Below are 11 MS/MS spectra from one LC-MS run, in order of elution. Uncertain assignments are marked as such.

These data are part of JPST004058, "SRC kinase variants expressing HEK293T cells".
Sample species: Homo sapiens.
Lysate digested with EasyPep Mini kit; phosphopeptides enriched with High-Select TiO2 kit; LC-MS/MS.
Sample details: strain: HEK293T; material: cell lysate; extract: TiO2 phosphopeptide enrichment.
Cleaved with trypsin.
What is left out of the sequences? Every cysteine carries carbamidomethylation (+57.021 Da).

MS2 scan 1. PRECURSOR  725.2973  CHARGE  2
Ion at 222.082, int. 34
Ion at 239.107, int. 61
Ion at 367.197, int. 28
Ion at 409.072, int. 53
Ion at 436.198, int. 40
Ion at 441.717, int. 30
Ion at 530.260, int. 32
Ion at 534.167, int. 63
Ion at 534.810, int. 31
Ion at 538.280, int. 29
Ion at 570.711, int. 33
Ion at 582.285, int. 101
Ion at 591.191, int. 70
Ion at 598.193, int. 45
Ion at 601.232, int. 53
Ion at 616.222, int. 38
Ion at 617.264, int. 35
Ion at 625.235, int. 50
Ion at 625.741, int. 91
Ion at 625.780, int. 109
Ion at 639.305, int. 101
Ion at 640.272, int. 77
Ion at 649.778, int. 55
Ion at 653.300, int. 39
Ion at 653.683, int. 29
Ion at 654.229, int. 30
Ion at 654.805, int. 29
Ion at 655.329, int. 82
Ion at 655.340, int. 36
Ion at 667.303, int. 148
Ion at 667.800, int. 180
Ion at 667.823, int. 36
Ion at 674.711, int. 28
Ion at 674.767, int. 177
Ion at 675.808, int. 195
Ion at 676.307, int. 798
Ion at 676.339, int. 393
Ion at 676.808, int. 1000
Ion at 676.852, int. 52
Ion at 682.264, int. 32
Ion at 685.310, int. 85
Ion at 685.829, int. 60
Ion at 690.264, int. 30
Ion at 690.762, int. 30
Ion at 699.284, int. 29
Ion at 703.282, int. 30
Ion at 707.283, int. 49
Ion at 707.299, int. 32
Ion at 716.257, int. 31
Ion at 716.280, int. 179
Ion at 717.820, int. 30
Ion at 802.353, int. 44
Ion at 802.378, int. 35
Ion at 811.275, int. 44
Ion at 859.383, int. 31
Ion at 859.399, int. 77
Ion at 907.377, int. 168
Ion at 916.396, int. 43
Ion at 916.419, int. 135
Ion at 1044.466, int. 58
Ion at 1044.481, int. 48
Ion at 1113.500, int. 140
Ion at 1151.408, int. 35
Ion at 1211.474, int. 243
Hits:
1. THS(+79.97)QGGYGSQGYK	0.99
Bonds covered: 10 of 12
Annotation:
- y3, 367.197
- y5, 582.285
- y6, 639.305
- y7, 802.378
- y8, 859.399
- y9, 916.419
- y10, 1044.481
- y11, 1211.474
- y12(2+), 674.767
- b4, 534.167
- b5, 591.191
- b7, 811.275
- b11(2+), 570.711
- y11-H3PO4, 1113.500
- y12-H3PO4(2+), 625.780
- b4-H3PO4, 436.198
- p-H3PO4(2+), 676.307
- p-H2O(2+), 716.280
- p-H3PO4(2+) iso1, 676.808

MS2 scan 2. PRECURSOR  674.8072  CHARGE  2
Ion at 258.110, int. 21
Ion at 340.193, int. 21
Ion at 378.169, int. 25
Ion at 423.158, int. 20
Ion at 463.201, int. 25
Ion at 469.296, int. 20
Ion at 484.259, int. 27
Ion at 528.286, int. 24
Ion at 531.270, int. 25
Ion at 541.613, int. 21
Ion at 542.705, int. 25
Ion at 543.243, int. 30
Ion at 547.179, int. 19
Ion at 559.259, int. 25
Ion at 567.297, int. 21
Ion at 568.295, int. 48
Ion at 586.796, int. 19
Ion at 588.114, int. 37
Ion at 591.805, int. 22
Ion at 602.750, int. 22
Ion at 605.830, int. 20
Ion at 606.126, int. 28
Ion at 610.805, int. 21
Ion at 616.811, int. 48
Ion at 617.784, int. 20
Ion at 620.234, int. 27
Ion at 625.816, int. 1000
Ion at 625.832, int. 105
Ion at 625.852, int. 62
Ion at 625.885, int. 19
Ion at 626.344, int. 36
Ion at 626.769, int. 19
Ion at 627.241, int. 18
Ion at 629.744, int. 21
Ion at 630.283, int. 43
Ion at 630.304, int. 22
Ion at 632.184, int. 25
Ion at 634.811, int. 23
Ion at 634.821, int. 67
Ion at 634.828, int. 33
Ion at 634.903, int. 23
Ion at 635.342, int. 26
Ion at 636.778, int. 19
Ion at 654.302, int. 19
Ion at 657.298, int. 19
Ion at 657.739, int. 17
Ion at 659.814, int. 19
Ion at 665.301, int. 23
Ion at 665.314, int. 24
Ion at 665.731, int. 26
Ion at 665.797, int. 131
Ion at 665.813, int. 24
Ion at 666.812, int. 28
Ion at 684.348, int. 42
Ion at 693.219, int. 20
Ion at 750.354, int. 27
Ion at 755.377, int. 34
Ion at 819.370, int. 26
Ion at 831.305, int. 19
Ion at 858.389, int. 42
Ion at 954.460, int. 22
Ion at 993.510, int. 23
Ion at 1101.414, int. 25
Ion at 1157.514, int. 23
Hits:
1. SSGLRNS(+79.97)ATGYR	0.85
Bonds covered: 2 of 11
Annotation:
- y5, 567.297
- y9(2+), 559.259
- y7-H3PO4, 750.354
- y7-NH3, 831.305
- y10-NH3, 1157.514
- b5-NH3, 484.259
- b7-H3PO4, 684.348
- b8-H3PO4, 755.377
- p-H3PO4(2+), 625.816
- p-H2O(2+), 665.797

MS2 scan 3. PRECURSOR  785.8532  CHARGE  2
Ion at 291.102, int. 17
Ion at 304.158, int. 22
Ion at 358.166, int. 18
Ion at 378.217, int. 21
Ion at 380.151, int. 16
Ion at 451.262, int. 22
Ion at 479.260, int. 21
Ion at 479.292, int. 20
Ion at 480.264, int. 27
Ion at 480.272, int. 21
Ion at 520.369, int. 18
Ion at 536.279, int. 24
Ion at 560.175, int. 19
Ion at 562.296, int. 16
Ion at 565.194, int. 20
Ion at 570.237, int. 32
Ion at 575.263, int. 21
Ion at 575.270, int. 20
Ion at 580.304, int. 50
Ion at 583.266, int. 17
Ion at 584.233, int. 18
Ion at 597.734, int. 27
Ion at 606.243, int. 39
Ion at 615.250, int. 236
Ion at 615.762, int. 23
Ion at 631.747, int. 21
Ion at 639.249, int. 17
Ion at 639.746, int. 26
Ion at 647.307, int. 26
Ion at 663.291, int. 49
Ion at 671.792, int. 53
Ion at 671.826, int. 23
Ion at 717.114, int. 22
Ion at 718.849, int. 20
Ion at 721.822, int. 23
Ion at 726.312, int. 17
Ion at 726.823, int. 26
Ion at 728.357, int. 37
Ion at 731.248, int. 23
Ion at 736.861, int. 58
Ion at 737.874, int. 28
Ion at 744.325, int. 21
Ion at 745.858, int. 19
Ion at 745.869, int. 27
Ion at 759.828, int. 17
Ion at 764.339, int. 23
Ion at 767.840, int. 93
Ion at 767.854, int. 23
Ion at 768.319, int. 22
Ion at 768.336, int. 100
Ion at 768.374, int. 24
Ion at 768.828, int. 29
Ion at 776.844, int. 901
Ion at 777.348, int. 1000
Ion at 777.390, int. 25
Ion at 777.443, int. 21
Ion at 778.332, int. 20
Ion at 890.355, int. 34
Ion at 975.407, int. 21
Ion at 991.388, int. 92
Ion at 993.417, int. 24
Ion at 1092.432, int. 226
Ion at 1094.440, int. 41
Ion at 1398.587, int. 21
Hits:
1. EVLHTTY(+79.97)QSQER	0.98
Bonds covered: 7 of 11
Annotation:
- y2, 304.158
- y5, 647.307
- y7, 991.388
- y8, 1092.432
- y9(2+), 615.250
- y10(2+), 671.792
- b4, 479.260
- b5, 580.304
- b9(2+), 570.237
- y9-H2O(2+), 606.243
- b5-H2O, 562.296
- a4, 451.262
- p-H3PO4(2+), 736.861
- p-H2O(2+), 776.844
- internal-TY(+79.97)QS, 560.175
- p-H2O(2+) iso1, 777.348

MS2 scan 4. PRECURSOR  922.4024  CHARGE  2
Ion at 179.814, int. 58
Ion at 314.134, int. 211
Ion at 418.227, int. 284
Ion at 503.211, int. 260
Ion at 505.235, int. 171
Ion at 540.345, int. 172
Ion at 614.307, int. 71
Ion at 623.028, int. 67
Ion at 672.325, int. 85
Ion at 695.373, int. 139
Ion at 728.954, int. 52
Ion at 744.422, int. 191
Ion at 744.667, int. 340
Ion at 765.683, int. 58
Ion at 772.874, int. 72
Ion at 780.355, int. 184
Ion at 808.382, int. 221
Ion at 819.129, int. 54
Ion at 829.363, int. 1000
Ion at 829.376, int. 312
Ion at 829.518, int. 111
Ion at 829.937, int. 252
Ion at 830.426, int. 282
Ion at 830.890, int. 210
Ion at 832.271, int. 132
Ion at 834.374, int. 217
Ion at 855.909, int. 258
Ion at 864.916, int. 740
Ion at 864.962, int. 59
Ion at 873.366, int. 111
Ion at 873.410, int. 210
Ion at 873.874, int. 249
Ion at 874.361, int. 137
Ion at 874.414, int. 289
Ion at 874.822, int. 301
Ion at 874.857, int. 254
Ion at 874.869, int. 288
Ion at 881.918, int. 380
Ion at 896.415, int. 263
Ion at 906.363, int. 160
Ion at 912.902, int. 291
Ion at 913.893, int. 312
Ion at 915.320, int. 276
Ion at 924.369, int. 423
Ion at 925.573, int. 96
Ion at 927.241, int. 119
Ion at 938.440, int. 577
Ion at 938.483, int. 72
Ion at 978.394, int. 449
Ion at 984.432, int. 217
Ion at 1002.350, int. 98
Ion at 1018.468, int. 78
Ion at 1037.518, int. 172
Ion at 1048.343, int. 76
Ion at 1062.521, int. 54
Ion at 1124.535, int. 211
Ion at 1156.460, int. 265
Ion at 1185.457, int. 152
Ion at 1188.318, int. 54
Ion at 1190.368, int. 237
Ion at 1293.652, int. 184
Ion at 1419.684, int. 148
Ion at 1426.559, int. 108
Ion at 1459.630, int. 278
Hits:
1. DAPTS(+79.97)PASVASSSSTPSSK	0.85
Bonds covered: 6 of 18
Annotation:
- y4, 418.227
- y10, 938.440
- y11, 1037.518
- y12, 1124.535
- y15, 1459.630
- y17(2+), 829.363
- b9, 906.363
- b15, 1426.559
- b9-H3PO4, 808.382
- p-H3PO4(2+), 873.410
- p-NH3(2+), 913.893

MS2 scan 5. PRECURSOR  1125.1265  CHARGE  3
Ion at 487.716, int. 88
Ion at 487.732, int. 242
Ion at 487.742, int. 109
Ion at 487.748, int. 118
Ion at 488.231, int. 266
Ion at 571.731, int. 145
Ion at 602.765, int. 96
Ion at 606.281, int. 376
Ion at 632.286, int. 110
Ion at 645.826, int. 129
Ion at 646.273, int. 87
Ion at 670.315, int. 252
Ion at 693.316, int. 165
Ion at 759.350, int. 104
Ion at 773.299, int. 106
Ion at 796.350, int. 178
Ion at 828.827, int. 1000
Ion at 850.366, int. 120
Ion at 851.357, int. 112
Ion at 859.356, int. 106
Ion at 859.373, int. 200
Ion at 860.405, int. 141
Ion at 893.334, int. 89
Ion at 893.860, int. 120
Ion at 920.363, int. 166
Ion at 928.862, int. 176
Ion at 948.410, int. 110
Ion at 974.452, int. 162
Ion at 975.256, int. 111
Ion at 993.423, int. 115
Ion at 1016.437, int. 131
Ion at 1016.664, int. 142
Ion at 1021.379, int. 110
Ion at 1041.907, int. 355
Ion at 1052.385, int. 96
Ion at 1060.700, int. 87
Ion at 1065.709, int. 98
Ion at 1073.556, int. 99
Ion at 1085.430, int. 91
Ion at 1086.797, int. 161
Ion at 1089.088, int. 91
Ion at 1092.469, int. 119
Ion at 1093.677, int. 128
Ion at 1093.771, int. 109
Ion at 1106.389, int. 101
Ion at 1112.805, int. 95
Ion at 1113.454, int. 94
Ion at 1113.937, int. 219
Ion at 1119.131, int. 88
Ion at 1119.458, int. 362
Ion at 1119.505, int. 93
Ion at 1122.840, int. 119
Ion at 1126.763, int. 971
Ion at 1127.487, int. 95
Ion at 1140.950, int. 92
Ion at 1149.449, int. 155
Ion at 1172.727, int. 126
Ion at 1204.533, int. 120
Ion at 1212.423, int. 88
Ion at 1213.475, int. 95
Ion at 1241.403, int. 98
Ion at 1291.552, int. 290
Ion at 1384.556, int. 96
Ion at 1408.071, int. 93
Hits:
1. QPGSTAQYDAGAGSPEAEPTDSDS(+79.97)PPSSSADASR	0.70
2. QPGSTAQYDAGAGSPEAEPTDS(+79.97)DSPPSSSADASR	0.15
Too few site-determining ions to place the modification firmly.
Annotation (first sequence):
- y6, 606.281
- y7, 693.316
- y10, 974.452
- y10(2+), 487.732
- y16(2+), 828.827
- y17(2+), 893.334
- y18(2+), 928.862
- y20(2+), 1041.907
- y21(2+), 1085.430
- y22(2+), 1113.937
- y23(2+), 1149.449
- y25(2+), 1213.475
- b7, 670.315
- b9, 948.410
- b13, 1204.533
- b14, 1291.552
- y9-H2O, 859.373
- y18-NH3(2+), 920.363
- y23-NH3(2+), 1140.950
- y28-NH3(2+), 1408.071
- p-H3PO4(3+), 1092.469
- p-H2O(3+), 1119.131
- p-NH3(3+), 1119.458
- y10(2+) iso1, 488.231

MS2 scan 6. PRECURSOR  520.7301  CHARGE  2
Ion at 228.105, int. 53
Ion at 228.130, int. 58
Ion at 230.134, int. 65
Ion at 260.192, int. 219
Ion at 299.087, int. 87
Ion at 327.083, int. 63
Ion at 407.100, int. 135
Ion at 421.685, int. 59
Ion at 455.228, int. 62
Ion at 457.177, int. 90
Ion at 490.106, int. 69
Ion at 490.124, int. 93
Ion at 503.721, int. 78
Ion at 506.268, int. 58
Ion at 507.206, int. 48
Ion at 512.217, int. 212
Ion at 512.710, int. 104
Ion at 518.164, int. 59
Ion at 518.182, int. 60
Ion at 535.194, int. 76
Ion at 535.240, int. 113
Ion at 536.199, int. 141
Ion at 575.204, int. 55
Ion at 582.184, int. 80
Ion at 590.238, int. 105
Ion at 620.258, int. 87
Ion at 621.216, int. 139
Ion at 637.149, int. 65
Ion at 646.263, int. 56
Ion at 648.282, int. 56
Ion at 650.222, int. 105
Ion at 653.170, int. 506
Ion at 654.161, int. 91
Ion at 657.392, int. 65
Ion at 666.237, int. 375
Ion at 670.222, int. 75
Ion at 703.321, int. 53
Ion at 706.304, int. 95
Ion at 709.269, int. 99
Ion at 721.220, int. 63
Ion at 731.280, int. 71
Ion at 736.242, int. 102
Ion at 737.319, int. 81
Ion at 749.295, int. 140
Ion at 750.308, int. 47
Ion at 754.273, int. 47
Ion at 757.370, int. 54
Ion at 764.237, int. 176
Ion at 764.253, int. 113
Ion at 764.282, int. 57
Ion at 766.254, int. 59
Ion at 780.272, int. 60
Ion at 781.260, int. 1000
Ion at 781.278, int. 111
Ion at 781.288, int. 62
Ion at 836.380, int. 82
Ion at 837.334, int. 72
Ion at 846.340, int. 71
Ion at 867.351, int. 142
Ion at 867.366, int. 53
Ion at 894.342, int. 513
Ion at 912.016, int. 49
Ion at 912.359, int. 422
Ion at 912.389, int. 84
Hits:
1. KYY(+79.97)MDLK	0.99
Bonds covered: 6 of 6
Annotation:
- y2, 260.192
- y4, 506.268
- y5, 749.295
- y6, 912.359
- b3, 535.194
- b4, 666.237
- b5, 781.260
- b6, 894.342
- y5-H2O, 731.280
- b3-NH3, 518.164
- b5-NH3, 764.237
- a3, 507.206
- p-NH3(2+), 512.217
- internal-YY(+79.97), 407.100
- internal-Y(+79.97)MD, 490.106
- internal-YY(+79.97)MD, 653.170

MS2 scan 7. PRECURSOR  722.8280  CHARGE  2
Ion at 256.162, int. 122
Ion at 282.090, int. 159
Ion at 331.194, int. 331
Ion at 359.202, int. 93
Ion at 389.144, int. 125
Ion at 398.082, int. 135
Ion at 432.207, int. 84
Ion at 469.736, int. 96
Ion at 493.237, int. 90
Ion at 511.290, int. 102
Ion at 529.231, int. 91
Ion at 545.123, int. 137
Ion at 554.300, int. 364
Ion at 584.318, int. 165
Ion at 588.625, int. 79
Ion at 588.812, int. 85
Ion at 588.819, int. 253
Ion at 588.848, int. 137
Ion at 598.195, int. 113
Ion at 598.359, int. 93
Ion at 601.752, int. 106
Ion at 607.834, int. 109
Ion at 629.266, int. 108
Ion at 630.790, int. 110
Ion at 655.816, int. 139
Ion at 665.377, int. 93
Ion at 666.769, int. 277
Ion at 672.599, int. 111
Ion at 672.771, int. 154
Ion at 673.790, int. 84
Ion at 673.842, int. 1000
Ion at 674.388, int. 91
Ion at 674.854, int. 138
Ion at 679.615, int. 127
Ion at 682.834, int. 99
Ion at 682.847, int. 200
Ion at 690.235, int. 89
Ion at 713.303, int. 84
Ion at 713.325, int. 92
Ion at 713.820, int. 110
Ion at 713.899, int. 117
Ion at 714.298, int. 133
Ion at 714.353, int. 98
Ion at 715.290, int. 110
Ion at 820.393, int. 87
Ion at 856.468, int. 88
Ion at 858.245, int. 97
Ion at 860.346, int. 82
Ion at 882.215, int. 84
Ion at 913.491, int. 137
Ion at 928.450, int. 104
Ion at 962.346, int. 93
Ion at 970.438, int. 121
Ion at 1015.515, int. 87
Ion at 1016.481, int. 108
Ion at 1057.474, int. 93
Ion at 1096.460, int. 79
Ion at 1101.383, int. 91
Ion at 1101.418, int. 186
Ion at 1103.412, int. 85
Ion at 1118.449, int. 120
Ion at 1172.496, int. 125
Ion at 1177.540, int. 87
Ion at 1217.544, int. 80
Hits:
1. ARVS(+79.97)GDDFSVPSK	0.40
2. ARVSGDDFS(+79.97)VPSK	0.15
Too few site-determining ions to place the modification firmly.
Annotation (first sequence):
- y3, 331.194
- y10, 1118.449
- y10-NH3, 1101.418
- b10-H3PO4, 1016.481
- b10-H2O, 1096.460
- p-H3PO4(2+), 673.842
- p-H2O(2+), 713.820

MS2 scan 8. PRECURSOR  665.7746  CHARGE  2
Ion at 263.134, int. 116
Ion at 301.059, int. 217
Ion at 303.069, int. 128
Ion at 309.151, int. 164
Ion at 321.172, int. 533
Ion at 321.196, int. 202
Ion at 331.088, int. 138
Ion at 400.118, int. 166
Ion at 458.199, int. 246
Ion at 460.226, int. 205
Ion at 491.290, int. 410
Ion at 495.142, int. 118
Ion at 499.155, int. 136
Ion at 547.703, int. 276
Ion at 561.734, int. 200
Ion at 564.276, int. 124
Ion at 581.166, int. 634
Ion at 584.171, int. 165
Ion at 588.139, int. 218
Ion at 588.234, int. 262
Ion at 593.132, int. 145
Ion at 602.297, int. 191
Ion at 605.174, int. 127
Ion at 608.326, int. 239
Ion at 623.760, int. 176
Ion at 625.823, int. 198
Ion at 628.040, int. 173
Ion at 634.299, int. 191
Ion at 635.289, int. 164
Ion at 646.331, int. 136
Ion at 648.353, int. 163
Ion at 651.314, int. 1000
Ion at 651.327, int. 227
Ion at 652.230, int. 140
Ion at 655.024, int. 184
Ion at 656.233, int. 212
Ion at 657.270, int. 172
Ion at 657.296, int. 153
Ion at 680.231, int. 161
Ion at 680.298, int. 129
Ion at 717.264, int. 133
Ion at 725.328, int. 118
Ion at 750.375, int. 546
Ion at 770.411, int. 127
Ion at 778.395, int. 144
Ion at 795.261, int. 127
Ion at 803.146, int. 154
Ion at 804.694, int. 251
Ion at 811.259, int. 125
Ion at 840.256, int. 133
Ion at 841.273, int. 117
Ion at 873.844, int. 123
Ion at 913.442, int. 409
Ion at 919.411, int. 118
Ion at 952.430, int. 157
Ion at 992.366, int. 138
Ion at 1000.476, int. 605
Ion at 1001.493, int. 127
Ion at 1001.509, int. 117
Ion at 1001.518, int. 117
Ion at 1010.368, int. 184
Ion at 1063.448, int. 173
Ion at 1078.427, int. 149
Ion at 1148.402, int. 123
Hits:
1. SY(+79.97)SYVCGISSK	0.70
2. S(+79.97)YSYVCGISSK	0.30
Too few site-determining ions to place the modification firmly.
Annotation (first sequence):
- y3, 321.172
- y5, 491.290
- y6, 651.314
- y7, 750.375
- y8, 913.442
- y9, 1000.476
- b4, 581.166
- b5, 680.231
- b6, 840.256
- b8, 1010.368
- y6-NH3, 634.299
- b8-H2O, 992.366
- a2, 303.069
- p-NH3(2+), 657.270

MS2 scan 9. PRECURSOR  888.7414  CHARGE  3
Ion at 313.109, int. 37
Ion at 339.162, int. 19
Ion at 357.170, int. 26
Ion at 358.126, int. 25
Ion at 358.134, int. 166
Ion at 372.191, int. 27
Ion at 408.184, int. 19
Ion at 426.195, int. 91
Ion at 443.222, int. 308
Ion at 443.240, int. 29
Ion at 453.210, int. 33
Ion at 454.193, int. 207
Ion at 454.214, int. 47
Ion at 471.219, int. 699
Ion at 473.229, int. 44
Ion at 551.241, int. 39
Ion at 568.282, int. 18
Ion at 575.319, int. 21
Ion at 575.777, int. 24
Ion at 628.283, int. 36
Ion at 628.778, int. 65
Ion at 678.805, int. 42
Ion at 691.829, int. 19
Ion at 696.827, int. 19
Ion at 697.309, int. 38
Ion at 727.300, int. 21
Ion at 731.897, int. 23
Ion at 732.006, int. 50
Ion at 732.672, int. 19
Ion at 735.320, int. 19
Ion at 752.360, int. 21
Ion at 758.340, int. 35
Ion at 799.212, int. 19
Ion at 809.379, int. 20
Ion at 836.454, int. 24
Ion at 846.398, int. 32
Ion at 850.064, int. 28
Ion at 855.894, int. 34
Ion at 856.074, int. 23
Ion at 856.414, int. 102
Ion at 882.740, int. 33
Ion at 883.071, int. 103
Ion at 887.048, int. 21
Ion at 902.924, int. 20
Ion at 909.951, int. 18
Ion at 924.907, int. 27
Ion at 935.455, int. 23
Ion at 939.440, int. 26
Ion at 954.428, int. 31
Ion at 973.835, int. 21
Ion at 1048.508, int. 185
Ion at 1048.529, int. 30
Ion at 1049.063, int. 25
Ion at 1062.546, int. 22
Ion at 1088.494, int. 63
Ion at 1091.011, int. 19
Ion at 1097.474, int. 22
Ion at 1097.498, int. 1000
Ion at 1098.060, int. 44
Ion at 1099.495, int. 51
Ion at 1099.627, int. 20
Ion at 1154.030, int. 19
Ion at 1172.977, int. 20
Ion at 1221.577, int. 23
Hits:
1. AGDNIPEEQPVASTPTTVS(+79.97)DGENKK	0.50
2. AGDNIPEEQPVASTPTT(+79.97)VSDGENKK	0.20
3. AGDNIPEEQPVASTPT(+79.97)TVSDGENKK	0.15
4. AGDNIPEEQPVAST(+79.97)PTTVSDGENKK	0.05
Too few site-determining ions to place the modification firmly.
Annotation (first sequence):
- y5, 575.319
- y11(2+), 628.283
- y12(2+), 678.805
- y16(2+), 855.894
- y20(2+), 1097.498
- y21(2+), 1154.030
- b4, 358.134
- b5, 471.219
- b6, 568.282
- b7, 697.309
- b9, 954.428
- b12, 1221.577
- y18-H3PO4(2+), 935.455
- y20-H3PO4(2+), 1048.508
- y20-H2O(2+), 1088.494
- b5-H2O, 453.210
- b5-NH3, 454.193
- b6-NH3, 551.241
- a5, 443.222
- p-H3PO4(3+), 856.074
- p-H2O(3+), 882.740
- p-NH3(3+), 883.071

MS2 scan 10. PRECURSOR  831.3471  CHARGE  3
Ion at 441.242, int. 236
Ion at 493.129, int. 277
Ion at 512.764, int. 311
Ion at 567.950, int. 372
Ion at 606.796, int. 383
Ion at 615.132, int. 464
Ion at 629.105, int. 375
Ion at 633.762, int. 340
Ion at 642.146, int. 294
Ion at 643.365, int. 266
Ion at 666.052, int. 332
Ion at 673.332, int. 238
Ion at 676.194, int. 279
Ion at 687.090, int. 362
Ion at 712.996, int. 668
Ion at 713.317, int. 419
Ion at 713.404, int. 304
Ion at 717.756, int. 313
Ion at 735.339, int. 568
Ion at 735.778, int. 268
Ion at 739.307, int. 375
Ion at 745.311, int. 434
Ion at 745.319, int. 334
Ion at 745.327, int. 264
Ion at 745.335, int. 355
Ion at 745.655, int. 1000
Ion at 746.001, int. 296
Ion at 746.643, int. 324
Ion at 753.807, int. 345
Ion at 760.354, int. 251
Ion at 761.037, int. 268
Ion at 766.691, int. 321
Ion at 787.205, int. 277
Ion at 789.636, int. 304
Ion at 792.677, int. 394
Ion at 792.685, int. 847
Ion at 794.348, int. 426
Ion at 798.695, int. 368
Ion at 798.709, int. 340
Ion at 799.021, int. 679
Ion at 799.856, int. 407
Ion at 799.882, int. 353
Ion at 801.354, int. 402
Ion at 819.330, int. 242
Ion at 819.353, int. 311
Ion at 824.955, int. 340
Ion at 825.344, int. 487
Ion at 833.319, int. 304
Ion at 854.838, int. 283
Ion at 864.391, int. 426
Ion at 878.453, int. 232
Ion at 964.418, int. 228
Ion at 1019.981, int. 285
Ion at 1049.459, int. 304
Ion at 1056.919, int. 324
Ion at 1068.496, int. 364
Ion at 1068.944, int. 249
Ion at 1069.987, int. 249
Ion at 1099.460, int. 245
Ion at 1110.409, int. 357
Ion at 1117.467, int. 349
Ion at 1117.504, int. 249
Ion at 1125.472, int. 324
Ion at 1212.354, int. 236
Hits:
1. EEPLS(+79.97)EEEPCTSTAIAS(+79.97)PEKK	0.60
2. EEPLS(+79.97)EEEPCTS(+79.97)TAIASPEKK	0.15
3. EEPLS(+79.97)EEEPCTST(+79.97)AIASPEKK	0.10
4. EEPLS(+79.97)EEEPCT(+79.97)STAIASPEKK	0.05
Too few site-determining ions to place the modification firmly.
Annotation (first sequence):
- y9(2+), 512.764
- y11(2+), 606.796
- y13(2+), 735.339
- y14(2+), 799.856
- y15(2+), 864.391
- y18(2+), 1068.944
- y19(2+), 1117.467
- y19(3+), 745.319
- y19-H3PO4(2+), 1068.496
- p-H3PO4(3+), 798.695
- p-H2O(3+), 825.344

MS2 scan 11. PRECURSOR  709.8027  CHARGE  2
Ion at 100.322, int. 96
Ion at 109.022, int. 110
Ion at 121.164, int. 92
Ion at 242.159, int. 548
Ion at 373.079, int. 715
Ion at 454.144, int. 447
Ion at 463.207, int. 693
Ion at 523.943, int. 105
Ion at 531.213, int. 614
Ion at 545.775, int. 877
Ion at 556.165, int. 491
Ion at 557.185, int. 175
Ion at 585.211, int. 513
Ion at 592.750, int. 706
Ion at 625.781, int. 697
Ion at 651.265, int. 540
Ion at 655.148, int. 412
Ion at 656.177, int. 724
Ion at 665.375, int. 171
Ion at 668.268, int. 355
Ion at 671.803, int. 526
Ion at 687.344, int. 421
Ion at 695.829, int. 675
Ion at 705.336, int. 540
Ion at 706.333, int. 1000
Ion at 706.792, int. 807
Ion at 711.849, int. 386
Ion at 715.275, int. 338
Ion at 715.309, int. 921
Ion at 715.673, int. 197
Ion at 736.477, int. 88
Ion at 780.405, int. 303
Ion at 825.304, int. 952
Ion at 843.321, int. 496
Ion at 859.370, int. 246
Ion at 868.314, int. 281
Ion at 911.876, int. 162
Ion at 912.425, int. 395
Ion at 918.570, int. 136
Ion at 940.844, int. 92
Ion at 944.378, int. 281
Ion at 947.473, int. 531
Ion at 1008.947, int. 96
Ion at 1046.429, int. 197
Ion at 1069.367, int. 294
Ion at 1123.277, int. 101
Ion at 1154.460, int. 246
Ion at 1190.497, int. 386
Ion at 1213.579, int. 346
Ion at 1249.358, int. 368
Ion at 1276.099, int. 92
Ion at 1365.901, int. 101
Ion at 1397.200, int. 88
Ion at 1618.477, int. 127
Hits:
1. EVY(+79.97)EIELCQR	0.99
Bonds covered: 5 of 9
Annotation:
- y3, 463.207
- y5, 705.336
- y7, 947.473
- y8, 1190.497
- b6, 843.321
- b3-H2O, 454.144
- b6-H2O, 825.304